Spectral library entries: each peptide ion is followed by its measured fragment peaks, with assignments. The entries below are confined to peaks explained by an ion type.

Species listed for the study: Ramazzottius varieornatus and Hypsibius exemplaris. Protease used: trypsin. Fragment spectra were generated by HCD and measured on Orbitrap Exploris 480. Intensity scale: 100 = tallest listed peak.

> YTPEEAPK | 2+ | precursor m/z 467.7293
129.102[11] = y1-H2O;130.085[2] = y1-NH3;136.076[76] = imm(Y);147.113[5] = y1;199.108[6] = internal-TP;226.155[7] = y2-H2O;227.103[11] = internal-PE;237.123[73] = a2;
244.166[24] = y2;265.118[22] = b2;315.203[12] = y3;326.669[2] = y6-H2O^2+;330.131[2] = internal-EEA;335.674[75] = y6^2+;356.145[12] = internal-PEE;386.196[4] = y7^2+;
426.235[3] = y4-H2O;427.182[25] = internal-PEEA;444.245[13] = y4;458.726[2] = p-H2O^2+;524.237[3] = internal-PEEAP;555.278[2] = y5-H2O;573.287[14] = y5;652.323[2] = y6-H2O;
670.340[100] = y6;771.384[5] = y7
Chance of being right: 99%

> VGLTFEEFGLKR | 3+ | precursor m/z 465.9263
157.098[24] = b2;171.113[16] = internal-GL;175.119[29] = y1;187.144[15] = internal-LT-CO;215.139[10] = internal-LT;221.129[76] = internal-TF-CO;249.124[41] = internal-TF;254.149[12] = internal-GLT-H2O;
272.160[23] = internal-GLT;277.118[16] = internal-FE;303.214[8] = y2;310.701[8] = y5^2+;378.166[11] = internal-TFE;430.737[11] = y7-H2O^2+;439.739[19] = y7^2+;473.321[34] = y4;
513.275[51] = y8^2+;554.794[14] = y9-H2O^2+;563.799[54] = y9^2+;620.389[63] = y5;639.852[10] = y11-H2O^2+;648.855[29] = y11^2+;749.431[63] = y6;860.460[12] = y7-H2O;
878.473[100] = y7;1025.552[46] = y8;1126.580[19] = y9;1127.588[20] = y9 isotope
Chance of being right: 99%

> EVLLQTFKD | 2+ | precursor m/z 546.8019
120.081[23] = imm(F);199.181[20] = internal-LL-CO;201.123[100] = a2;211.108[10] = b2-H2O;227.175[13] = internal-LL;229.117[35] = b2;230.115[9] = internal-QT;242.150[11] = internal-LQ;
262.141[40] = y2;276.170[17] = internal-FK;324.192[16] = b3-H2O;409.208[16] = y3;510.257[23] = y4;620.302[19] = y5-H2O;621.289[31] = y5-NH3;638.322[30] = y5;
751.404[34] = y6;864.486[49] = y7
Chance of being right: 99%

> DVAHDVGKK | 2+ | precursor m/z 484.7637
110.071[17] = imm(H);129.102[59] = y1-H2O;130.086[27] = y1-NH3;147.112[43] = y1;186.124[13] = internal-GK;187.107[100] = a2;215.102[41] = b2;253.094[7] = internal-HD;
324.131[15] = internal-AHD;332.229[8] = y3;342.197[31] = y6^2+;377.713[47] = y7^2+;423.198[13] = b4;427.248[14] = y8^2+;431.298[22] = y4;475.760[12] = p-H2O^2+;
476.250[8] = p-NH3^2+;538.226[30] = b5;546.328[25] = y5;637.296[12] = b6;683.381[30] = y6;754.422[47] = y7;822.406[10] = b8
Chance of being right: 99%

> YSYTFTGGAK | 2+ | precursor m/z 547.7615
120.081[2] = imm(F);129.102[2] = y1-H2O;130.086[1] = y1-NH3;136.076[100] = imm(Y);147.113[3] = y1;218.151[1] = y2;221.129[1] = internal-TF-CO;223.108[30] = a2;
233.092[2] = b2-H2O;237.123[3] = internal-YT-CO;249.124[1] = internal-TF;251.103[11] = b2;265.119[2] = internal-YT;275.172[3] = y3;332.195[8] = y4;396.155[2] = b3-H2O;
433.241[11] = y5;580.310[14] = y6;663.348[1] = y7-H2O;681.358[26] = y7;826.414[3] = y8-H2O;844.421[26] = y8;913.447[5] = y9-H2O;931.453[24] = y9
Chance of being right: 99%

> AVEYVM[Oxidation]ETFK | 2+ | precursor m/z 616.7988
129.102[4] = y1-H2O;130.087[2] = y1-NH3;136.076[9] = imm(Y);143.118[100] = a2;147.113[7] = y1;171.113[43] = b2;201.124[4] = internal-VE-CO;229.119[5] = internal-VE;
235.143[1] = internal-YV-CO;263.138[1] = internal-YV;265.118[9] = internal-EY-CO;277.085[4] = internal-M[Oxidation]E;293.113[4] = internal-EY;294.181[5] = y2;300.156[12] = b3;353.693[2] = y6-CH4SO^2+;
360.124[2] = internal-M[Oxidation]ET-H2O;374.170[4] = internal-VEY-H2O;376.153[2] = internal-VM[Oxidation]E;378.133[2] = internal-M[Oxidation]ET;385.693[4] = y6^2+;392.181[3] = internal-VEY;395.229[10] = y3;410.177[1] = internal-YVM[Oxidation];
435.224[2] = a4;463.222[3] = b4;467.225[2] = y7^2+;506.263[2] = y4-H2O;524.272[8] = y4;539.219[2] = internal-EYVM[Oxidation];607.309[9] = y5-CH4SO;671.307[24] = y5;
706.379[10] = y6-CH4SO;770.377[21] = y6;869.443[14] = y7-CH4SO;933.440[25] = y7;998.482[26] = y8-CH4SO;1044.475[7] = y8-H2O;1062.483[36] = y8
Chance of being right: 99%